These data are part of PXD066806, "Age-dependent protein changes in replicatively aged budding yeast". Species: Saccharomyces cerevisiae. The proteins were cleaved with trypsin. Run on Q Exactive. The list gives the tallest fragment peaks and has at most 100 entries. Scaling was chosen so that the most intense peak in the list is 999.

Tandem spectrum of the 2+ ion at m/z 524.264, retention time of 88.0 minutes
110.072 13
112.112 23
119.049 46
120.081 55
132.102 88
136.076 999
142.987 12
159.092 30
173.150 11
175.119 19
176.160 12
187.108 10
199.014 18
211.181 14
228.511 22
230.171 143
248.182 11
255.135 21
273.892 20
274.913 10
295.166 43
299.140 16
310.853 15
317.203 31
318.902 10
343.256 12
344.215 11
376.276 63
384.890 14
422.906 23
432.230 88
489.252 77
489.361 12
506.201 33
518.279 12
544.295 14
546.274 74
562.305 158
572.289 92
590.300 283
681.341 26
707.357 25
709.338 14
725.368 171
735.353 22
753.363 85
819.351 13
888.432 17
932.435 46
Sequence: (+229.16)-SDGTYYL
Posterior probability: 0.99
Runners-up: n/a
Chemical formula: C45[13C]4H71N8[15N]O16 | Explained intensity: 74% | Backbone bonds with an ion: 6 of 6 | Protein match: High-affinity glucose transporter HXT2 (HXT2, P23585) | Location: 95-101 | Observed mass: 1046.513 Da | Specificity: one end was not made by the enzyme
What each peak is:
| m/z | ion |
|---|---|
| 132.102 | y1 |
| 136.076 | imm(Y) |
| 230.171 | whole tag |
| 295.166 | y2 |
| 317.203 | b1 |
| 432.230 | b2 |
| 489.252 | b3 |
| 562.305 | a4 |
| 572.289 | b4-H2O |
| 590.300 | b4 |
| 725.368 | a5 |
| 735.353 | b5-H2O |
| 753.363 | b5 |